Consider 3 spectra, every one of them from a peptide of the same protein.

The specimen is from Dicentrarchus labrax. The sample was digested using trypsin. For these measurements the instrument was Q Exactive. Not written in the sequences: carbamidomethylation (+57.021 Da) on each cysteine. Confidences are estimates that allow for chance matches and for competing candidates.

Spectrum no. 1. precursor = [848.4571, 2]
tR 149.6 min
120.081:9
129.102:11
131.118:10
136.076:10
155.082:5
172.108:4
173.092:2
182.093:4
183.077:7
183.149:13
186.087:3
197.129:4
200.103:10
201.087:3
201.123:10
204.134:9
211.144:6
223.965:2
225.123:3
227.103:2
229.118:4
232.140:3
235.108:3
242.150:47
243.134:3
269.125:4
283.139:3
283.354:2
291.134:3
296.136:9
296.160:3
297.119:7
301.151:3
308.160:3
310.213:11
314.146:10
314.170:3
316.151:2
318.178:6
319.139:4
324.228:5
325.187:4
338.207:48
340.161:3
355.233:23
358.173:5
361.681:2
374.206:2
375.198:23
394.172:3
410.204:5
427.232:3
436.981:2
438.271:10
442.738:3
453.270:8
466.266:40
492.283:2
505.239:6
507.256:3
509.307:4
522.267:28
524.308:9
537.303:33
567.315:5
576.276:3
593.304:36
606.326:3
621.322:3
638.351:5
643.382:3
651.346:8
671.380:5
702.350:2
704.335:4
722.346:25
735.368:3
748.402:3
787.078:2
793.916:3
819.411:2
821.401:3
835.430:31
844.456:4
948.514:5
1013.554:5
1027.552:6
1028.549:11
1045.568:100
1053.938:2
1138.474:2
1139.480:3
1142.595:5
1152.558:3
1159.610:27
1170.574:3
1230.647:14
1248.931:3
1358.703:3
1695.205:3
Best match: [Gln->pyro-Glu]-QLLQANPILEAFGNGK
ID confidence: 99%
Annotation: 204.13 y2, 318.18 y3, 375.20 y4, 522.27 y5, 593.30 y6, 722.35 y7, 835.43 y8, 948.51 y9, 1045.57 y10, 1159.61 y11, 1230.65 y12, 1358.70 y13, 225.12 b2, 338.21 b3, 466.27 b4, 537.30 b5, 651.35 b6, 748.40 b7, 129.10 y1-18, 301.15 y3-17, 358.17 y4-17, 505.24 y5-17, 576.28 y6-17, 704.34 y7-18, 1027.55 y10-18, 1028.55 y10-17, 844.46 b8-17, 197.13 a2, 310.21 a3, 438.27 a4, 509.31 a5, 172.11 int(QA-28), 173.09 int(EA-28), 183.08 int(EA-18), 183.15 int(PI-28), 186.09 int(AN), 200.10 int(QA), 201.09 int(EA), 211.14 int(PI), 242.15 int(LQ), 243.13 int(LE), 283.14 int(ANP), 296.16 int(LEA-18), 314.15 int(QAN), 314.17 int(LEA), 319.14 int(FGN), 324.23 int(PIL), 325.19 int(NPI), 355.23 int(LLQ), 427.23 int(LQAN), 453.27 int(PILE), 524.31 int(PILEA), 671.38 int(PILEAF), 120.08 Imm-F

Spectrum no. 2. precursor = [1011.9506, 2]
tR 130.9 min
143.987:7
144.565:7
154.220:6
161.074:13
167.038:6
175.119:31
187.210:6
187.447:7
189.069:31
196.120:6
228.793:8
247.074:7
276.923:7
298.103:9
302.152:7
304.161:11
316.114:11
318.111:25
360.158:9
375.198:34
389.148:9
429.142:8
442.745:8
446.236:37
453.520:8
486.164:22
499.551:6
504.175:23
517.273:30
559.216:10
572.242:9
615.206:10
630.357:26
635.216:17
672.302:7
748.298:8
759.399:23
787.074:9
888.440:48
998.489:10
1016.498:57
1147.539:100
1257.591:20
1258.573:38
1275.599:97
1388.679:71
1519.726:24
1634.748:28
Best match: GMEADMLQMQEELAAAER
ID confidence: 99%
Annotation: 175.12 y1, 304.16 y2, 375.20 y3, 446.24 y4, 517.27 y5, 630.36 y6, 759.40 y7, 888.44 y8, 1016.50 y9, 1147.54 y10, 1275.60 y11, 1388.68 y12, 1519.73 y13, 1634.75 y14, 189.07 b2, 318.11 b3, 389.15 b4, 504.18 b5, 635.22 b6, 748.30 b7, 998.49 y9-18, 1257.59 y11-18, 1258.57 y11-17, 486.16 b5-18, 161.07 a2, 247.07 int(DM), 298.10 int(EAD-18), 316.11 int(EAD), 360.16 int(DML)

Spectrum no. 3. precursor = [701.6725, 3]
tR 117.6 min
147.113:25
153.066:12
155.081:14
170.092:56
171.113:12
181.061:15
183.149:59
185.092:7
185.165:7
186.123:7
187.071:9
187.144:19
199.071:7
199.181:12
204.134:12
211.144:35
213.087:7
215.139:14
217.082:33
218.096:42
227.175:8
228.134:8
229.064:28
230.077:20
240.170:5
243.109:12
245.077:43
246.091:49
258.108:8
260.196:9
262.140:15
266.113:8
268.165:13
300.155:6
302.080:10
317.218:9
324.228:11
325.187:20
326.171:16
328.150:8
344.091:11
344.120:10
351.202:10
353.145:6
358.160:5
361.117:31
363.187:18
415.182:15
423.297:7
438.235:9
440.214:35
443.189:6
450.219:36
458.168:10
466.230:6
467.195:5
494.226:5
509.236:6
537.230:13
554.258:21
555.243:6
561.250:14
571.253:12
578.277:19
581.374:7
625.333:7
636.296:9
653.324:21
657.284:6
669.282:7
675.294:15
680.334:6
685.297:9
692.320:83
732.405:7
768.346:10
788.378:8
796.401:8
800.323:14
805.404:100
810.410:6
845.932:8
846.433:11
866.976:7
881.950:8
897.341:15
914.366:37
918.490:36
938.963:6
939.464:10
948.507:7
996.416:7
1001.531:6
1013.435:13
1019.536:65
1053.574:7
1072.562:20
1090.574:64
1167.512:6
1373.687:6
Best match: NMDPLNDNVATLLNQSTDK
ID confidence: 99%
Annotation: 147.11 y1, 262.14 y2, 363.19 y3, 450.22 y4, 578.28 y5, 692.32 y6, 805.40 y7, 918.49 y8, 1019.54 y9, 1090.57 y10, 246.09 b2, 361.12 b3, 458.17 b4, 571.25 b5, 685.30 b6, 800.32 b7, 914.37 b8, 1013.44 b9, 561.25 y5-17, 675.29 y6-17, 788.38 y7-17, 1001.53 y9-18, 1072.56 y10-18, 229.06 b2-17, 344.09 b3-17, 897.34 b8-17, 996.42 b9-17, 1167.51 b11-18, 218.10 a2, 171.11 int(VA), 183.15 int(PL-28), 185.09 int(DP-28), 187.14 int(TL-28), 199.07 int(TD-18), 199.18 int(LL-28), 211.14 int(PL), 213.09 int(DP), 215.14 int(TL), 217.08 int(TD), 227.18 int(LL), 228.13 int(LN), 230.08 int(ND), 243.11 int(NQ), 325.19 int(PLN), 326.17 int(DPL), 344.12 int(NDN), 440.21 int(DPLN), 443.19 int(NDNV), 554.26 int(PLNDN), 653.32 int(PLNDNV)

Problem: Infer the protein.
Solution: Myosin-9 (LOC127357124, A0A8C4IEE6).